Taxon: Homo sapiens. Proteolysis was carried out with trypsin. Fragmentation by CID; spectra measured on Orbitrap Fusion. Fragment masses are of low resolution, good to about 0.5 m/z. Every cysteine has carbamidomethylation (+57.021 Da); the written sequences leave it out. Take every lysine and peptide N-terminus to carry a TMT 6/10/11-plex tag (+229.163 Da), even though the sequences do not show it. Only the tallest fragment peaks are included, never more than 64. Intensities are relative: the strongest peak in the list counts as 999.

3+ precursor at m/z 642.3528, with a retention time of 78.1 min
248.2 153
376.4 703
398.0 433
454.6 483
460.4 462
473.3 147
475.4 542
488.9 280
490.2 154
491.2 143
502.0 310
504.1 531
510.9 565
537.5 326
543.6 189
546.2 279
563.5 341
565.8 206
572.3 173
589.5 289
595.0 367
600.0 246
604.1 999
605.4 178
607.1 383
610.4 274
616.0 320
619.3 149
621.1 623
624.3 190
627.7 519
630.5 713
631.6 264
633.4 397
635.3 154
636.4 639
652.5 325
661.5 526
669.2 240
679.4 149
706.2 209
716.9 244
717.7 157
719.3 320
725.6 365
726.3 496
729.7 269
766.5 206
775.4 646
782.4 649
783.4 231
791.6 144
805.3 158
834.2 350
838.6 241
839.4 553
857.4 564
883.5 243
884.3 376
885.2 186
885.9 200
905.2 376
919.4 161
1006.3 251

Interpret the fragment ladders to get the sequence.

The precursor is at m/z 642.3528, its charge is 3+, and its neutral mass is 1924.037 Da.

y ladder, read from the C-terminal end, beginning with water plus a proton (19.018):
y1 376.4: +357.4 = K(+229.16)
y2 475.4: +99.0 = V
y3 604.1: +128.7 = E
y4 719.3: +115.2 = D
y5 834.2: +114.9 = D
y6 905.2: +71.0 = A
y7 1006.3: +101.1 = T
From the final y ion to the whole peptide (MH+): 918.7 = a gap, left open

Take a proton (1.007) as the start and read the b series from the N-terminus:
b 669.2: +668.2 = a gap, left open
b 782.4: +113.2 = L/I
b 919.4: +137.0 = H

The steps fix <gap 668.2>LHTADDEVK, where a mass stands for residues that they leave open. L stands for leucine or isoleucine, which have the same mass.

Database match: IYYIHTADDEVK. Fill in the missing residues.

(+229.16)-IYY weighs 668.374, for the gap of 668.2.
Whole peptide: calculated 1924.035 Da, measured 1924.037.

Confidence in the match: confident
Annotated peaks:
mz,ion
604.1,y3
376.4,y1
782.4,b4
775.4,b11++
636.4,precursor-H2O+++
510.9,b6++
475.4,y2
504.1,y7++
661.5,b9++
726.3,b10++
460.4,b5++
905.2,y6
834.2,y5
719.3,y4
546.2,b7++
1006.3,y7
716.9,b10-H2O++
669.2,b3
783.4,b4 M+1
766.5,b11-H2O++
572.3,y8++
919.4,b5